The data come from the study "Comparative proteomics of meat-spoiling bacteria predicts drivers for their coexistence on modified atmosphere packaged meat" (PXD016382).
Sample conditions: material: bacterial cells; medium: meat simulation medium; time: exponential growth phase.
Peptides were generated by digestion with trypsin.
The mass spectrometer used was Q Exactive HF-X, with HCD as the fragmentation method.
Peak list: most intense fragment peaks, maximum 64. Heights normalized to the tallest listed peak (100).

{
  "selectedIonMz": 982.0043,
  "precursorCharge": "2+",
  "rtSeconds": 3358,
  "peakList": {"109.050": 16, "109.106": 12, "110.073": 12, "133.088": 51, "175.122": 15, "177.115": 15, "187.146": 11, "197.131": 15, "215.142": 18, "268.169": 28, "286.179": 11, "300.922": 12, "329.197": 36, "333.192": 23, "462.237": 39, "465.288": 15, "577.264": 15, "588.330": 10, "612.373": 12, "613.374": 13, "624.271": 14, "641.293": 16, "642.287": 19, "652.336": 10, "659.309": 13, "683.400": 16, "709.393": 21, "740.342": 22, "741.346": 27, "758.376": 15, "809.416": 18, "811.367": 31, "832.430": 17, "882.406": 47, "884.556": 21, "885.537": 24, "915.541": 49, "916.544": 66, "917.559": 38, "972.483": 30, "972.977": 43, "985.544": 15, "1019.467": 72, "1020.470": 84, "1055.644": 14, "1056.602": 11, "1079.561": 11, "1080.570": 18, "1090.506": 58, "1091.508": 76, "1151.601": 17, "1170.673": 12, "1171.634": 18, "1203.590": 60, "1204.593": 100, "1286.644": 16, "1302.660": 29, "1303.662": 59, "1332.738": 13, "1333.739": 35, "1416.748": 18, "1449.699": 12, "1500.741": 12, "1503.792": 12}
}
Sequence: LTALDYDN(deam)AYISQFTVK (80%)
Precursor neutral mass: 1961.994 Da
Annotated peaks:
mz,ion
187.146,a2
197.131,b2-H2O
215.142,b2
268.169,b3-H2O
286.179,b3
709.393,y6
985.544,y8
1286.644,y11
1449.699,y12